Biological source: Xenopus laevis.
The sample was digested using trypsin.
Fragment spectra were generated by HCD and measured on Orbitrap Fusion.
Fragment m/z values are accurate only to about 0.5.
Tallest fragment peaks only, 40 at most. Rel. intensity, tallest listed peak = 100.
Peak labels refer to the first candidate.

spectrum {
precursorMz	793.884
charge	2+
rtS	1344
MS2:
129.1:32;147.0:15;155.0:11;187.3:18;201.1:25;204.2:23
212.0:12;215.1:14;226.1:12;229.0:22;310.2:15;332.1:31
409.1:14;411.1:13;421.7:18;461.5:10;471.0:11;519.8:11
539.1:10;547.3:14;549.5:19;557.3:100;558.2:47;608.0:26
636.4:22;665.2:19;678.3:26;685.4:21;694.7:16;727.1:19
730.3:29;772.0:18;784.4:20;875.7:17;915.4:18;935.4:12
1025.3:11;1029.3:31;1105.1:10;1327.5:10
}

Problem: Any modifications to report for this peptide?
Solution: None.

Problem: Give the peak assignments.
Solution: 147.0 y1 +K, 204.2 y2 +G, 332.1 y3 +Q, 557.3 y5 +PQ, 784.4 y7 +NL, 915.4 y8 +M, 1029.3 y9 +N, 229.0 b2 +VE, 129.1 y1-H2O, 212.0 b2-NH3, 201.1 a2

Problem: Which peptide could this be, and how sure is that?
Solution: {"VENNTNMNLPQQGK": 0.99}